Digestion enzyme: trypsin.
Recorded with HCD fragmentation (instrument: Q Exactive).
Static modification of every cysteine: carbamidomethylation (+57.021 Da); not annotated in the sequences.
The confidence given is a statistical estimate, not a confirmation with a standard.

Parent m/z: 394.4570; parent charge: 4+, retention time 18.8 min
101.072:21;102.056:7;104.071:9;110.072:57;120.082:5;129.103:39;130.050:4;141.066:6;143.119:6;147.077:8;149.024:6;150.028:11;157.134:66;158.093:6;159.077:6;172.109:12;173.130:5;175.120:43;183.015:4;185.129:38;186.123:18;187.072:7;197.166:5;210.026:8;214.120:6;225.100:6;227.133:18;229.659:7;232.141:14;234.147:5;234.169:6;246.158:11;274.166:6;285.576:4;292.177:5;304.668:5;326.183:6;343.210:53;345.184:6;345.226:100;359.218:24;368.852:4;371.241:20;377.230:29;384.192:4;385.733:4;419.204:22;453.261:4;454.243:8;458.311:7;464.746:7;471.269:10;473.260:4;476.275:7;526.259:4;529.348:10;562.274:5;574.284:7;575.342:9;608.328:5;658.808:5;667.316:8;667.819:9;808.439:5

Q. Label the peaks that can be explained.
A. y1 = 175.120; y2 = 246.158; y3 = 343.210; y3 2+ = 172.109; y4 = 471.269; y5 = 608.328; y5 2+ = 304.668; y7 = 808.439; y8 2+ = 473.260; y10 2+ = 574.284; y12 2+ = 667.316; b7 2+ = 384.192; b10 3+ = 368.852; y1-NH3 = 158.093; y3-NH3 = 326.183; y4-H2O = 453.261; y4-NH3 = 454.243; y8-NH3 2+ = 464.746; y12-NH3 2+ = 658.808; b5-NH3 = 526.259; imm. Q = 101.072; imm. E = 102.056; imm. H = 110.072; y12 2+ iso1 = 667.819

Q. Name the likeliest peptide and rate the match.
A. KLGEDSHSLHQPAR [high, 99%]

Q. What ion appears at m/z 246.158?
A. mz=246.158; ion=y2; description=the last 2 residues (AR), charge 1+

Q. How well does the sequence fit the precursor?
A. The calculated m/z equals 394.4563; accordingly, the error equals +1.8 ppm.